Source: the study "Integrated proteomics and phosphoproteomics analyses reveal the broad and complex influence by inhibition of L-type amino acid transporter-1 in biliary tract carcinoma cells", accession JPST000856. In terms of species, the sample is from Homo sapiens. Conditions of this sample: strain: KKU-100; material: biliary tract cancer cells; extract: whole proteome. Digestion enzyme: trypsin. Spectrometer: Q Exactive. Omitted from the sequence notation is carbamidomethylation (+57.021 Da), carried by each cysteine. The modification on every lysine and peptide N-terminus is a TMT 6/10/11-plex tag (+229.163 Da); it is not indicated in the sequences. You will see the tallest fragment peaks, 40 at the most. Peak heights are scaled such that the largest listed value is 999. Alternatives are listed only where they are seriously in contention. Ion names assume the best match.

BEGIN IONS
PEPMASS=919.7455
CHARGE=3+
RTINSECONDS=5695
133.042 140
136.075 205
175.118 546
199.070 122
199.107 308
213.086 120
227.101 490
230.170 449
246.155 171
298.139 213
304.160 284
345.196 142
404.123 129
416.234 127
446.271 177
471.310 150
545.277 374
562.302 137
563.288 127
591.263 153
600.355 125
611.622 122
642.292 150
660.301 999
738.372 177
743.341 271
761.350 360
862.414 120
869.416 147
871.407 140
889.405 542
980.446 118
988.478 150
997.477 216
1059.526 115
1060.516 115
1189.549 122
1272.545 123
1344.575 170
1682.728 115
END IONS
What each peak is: 175.118 y_1 +R; 246.155 y_2 +A; 446.271 y_4 +SL; 738.372 y_6 +YE; 869.416 y_7 +M; 997.477 y_8 +Q; 1272.545 y_10 +CD; 416.234 b_2 +EG; 545.277 b_3 +E; 660.301 b_4 +N(deam); 761.350 b_5 +T; 889.405 b_6 +Q; 988.478 b_7 +V; 1059.526 b_8 +A; 980.446 y_8-NH3; 642.292 b_4-H2O; 743.341 b_5-H2O; 871.407 b_6-H2O; 199.107 int. EP-CO; 227.101 int. EP; 298.139 int. AEP; 404.123 int. CDQ; 133.042 immonium C(cam); 136.075 immonium Y; 230.170 cleaved tag
Top candidate: EGEN(deam)TQVAEPEACDQMYESLAR (99%)
Formula: C110[13C]4H178N29[15N]O45S2
Intensity explained: 76%
Bond coverage: 14 of 21
From protein: Ubiquinol-cytochrome c reductase complex assembly factor 2 (UQCC2, Q9BRT2)
Position in protein: 41-62
Protein's organism: Homo sapiens
Observed mass: 2756.215 Da